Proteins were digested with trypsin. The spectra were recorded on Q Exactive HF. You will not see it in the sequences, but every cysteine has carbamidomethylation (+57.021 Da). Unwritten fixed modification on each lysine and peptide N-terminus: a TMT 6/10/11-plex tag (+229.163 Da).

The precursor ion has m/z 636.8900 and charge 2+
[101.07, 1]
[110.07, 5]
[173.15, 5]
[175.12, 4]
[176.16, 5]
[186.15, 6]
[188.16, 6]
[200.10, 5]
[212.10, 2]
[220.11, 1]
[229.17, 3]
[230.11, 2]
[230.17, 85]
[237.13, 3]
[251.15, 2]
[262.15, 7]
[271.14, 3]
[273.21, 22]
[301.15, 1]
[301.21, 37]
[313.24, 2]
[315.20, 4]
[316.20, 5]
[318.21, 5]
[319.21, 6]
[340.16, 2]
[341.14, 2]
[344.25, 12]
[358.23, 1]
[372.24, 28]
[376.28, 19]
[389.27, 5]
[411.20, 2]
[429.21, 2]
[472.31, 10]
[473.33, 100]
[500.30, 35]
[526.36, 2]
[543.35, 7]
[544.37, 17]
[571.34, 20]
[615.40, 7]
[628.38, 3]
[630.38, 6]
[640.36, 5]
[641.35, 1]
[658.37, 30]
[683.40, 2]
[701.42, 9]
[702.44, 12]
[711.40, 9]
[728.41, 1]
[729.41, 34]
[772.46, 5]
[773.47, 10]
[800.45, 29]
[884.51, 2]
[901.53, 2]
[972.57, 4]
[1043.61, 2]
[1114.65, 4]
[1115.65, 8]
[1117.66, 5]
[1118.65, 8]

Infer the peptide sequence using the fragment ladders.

The precursor ion at m/z 636.8900 carries charge 2+, so its neutral mass is 1271.765 Da.

The y ions, taken from the C-terminus, build up from water plus a proton (19.018):
y1 376.28: +357.26 = K(+229.16)
y2 473.33: +97.05 = P
y3 544.37: +71.04 = A
y4 615.40: +71.03 = A
y5 702.44: +87.04 = S
y6 773.47: +71.03 = A
y7 901.53: +128.06 = Q
y8 972.57: +71.04 = A
Last y ion to MH+: 300.20 = A with the terminal +229.16

We read the b series from the N-terminus, starting from a proton (1.007):
b1 301.21: +300.20 = A with the terminal +229.16
b2 372.24: +71.03 = A
b3 500.30: +128.06 = Q
b4 571.34: +71.04 = A
b5 658.37: +87.03 = S
b6 729.41: +71.04 = A
b7 800.45: +71.04 = A
End of the b ladder to MH+ - H2O: 454.31 = a gap (could be K(+229.16) + P, in either order)

The match is AAQASAAPK (calculated mass 1271.760 Da).

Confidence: confident
Ion assignments: 101.07 immonium Q | 200.10 int AQ | 212.10 int ASA-H2O | 230.11 int ASA | 230.17 intact tag | 271.14 int AQA | 273.21 a1 | 301.15 int ASAA | 301.21 b1 | 344.25 a2 | 372.24 b2 | 376.28 y1 | 472.31 a3 | 473.33 y2 | 500.30 b3 | 526.36 y3-H2O | 543.35 a4 | 544.37 y3 | 571.34 b4 | 615.40 y4 | 628.38 precursor-NH3++ | 630.38 a5 | 640.36 b5-H2O | 658.37 b5 | 701.42 a6 | 702.44 y5 | 711.40 b6-H2O | 729.41 b6 | 772.46 a7 | 773.47 y6 | 800.45 b7 | 884.51 y7-NH3 | 901.53 y7 | 972.57 y8